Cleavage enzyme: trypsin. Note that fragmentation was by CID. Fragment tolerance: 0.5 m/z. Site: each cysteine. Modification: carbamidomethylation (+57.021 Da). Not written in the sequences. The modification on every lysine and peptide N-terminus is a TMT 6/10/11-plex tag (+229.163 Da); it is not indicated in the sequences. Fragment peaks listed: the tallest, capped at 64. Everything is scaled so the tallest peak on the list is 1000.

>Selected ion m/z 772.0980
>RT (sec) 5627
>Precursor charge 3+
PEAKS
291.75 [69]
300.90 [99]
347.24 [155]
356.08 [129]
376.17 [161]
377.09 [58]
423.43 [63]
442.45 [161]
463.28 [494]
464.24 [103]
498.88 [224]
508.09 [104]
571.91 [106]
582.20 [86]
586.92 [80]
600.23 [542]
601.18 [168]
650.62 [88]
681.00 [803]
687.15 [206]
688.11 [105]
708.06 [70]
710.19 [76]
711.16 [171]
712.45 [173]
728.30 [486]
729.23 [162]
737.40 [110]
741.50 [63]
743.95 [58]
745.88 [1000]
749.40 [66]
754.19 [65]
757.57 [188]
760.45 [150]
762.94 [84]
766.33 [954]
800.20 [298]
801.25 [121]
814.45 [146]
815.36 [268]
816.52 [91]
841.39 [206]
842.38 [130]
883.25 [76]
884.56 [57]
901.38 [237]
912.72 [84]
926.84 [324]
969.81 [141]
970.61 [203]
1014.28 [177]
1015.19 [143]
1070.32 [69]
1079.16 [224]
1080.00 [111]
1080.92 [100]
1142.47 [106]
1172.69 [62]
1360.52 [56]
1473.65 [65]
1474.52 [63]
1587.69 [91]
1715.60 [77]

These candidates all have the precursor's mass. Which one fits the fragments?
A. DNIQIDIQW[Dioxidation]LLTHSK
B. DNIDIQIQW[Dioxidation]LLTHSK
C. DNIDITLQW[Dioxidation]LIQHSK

C, DNIDITLQW[Dioxidation]LIQHSK. b and y ions with a match: 9 for A, 12 for B and 21 for C.

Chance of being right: 0.90
Identified fragments: {"precursor-18(3+)": 766.33, "b9(2+)": 681.00, "y3": 600.23, "y2": 463.28, "y4": 728.30, "b13(2+)": 926.84, "b5": 800.20, "b6": 901.38, "b7-18(2+)": 498.88, "b4": 687.15, "y5": 841.39, "y3+i": 601.18, "y4+i": 729.23, "y1": 376.17, "y11(2+)": 814.45, "b14(2+)": 969.81, "y5+i": 842.38, "b5+i": 801.25, "b10(2+)": 737.40, "b8(2+)": 571.91, "b8": 1142.47, "b4+i": 688.11, "b7(2+)": 508.09, "y2+i": 464.24, "y8(2+)": 650.62, "y3-18": 582.20, "y7(2+)": 586.92, "b6-18": 883.25, "y4-18": 710.19, "b10": 1473.65, "b10+i": 1474.52, "y7": 1172.69, "y1+i": 377.09, "b9": 1360.52}